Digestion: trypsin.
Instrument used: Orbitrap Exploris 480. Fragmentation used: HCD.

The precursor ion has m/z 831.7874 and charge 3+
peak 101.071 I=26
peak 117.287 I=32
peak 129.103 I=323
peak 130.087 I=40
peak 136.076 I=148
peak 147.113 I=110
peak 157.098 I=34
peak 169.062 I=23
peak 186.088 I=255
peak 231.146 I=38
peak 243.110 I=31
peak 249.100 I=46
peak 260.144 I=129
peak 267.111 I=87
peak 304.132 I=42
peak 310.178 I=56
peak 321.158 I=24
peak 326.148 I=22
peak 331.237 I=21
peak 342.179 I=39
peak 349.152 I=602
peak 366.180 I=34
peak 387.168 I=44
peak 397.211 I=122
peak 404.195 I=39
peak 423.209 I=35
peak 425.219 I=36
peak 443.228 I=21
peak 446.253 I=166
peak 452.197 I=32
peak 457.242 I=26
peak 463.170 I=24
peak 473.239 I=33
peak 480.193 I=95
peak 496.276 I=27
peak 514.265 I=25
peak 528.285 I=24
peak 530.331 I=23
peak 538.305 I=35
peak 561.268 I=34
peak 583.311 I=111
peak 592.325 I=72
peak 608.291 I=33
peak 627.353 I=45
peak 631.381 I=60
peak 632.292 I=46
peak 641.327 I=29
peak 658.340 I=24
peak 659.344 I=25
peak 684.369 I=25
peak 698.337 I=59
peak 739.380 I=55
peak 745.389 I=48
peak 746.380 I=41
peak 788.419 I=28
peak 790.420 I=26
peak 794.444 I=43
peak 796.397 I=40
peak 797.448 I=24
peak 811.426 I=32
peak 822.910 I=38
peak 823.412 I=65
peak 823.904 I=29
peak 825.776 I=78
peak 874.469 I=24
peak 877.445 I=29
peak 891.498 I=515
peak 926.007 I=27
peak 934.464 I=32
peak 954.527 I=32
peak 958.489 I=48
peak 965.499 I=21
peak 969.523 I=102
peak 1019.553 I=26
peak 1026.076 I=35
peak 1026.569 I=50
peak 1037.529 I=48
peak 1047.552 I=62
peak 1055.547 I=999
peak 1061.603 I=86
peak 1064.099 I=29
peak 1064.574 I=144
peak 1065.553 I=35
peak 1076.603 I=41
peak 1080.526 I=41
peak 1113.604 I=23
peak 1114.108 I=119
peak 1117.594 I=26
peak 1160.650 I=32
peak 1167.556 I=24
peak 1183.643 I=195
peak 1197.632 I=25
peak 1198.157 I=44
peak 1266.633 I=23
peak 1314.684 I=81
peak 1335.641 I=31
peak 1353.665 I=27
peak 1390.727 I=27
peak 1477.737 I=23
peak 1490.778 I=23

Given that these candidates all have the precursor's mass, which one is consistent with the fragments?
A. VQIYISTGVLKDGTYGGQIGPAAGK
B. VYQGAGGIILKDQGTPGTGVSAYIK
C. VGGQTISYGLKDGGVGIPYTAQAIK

C, i.e. VGGQTISYGLKDGGVGIPYTAQAIK. The number of matched b and y ions is 2 for A, 5 for B and 18 for C.

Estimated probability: 99%
Assigned peaks: 101.07 is immonium Q | 129.10 is a2 | 130.09 is y1-NH3 | 136.08 is immonium Y | 147.11 is y1 | 157.10 is b2 | 243.11 is int. GGQ | 331.24 is y3 | 342.18 is b4 | 425.22 is b5-H2O | 443.23 is b5 | 446.25 is y8²⁺ | 530.33 is y5 | 538.31 is b6-H2O | 561.27 is int. PYTAQ | 631.38 is y6 | 658.34 is b14-H2O²⁺ | 745.39 is b16²⁺ | 794.44 is y7 | 825.78 is prec-H2O³⁺ | 874.47 is y8-NH3 | 891.50 is y8 | 926.01 is y18²⁺ | 969.52 is y19²⁺ | 1026.08 is y20²⁺ | 1026.57 is y20²⁺ isotope | 1061.60 is y10 | 1076.60 is y21²⁺ | 1117.59 is b23²⁺ | 1197.63 is y24²⁺
Apparently also in the isolation window: ANYMKPFIDSVSYK [z=2] - 186.09 is b2 | 310.18 is y2 | 349.15 is b3 | 397.21 is y3 | 480.19 is b4 | 496.28 is y4 | 583.31 is y5 | 608.29 is b5 | 698.34 is y6 | 811.43 is y7 | 958.49 is y8 | 965.50 is b8 | 1055.55 is y9 | 1080.53 is b9 | 1167.56 is b10 | 1183.64 is y10 | 1266.63 is b11 | 1314.68 is y11 | 1353.67 is b12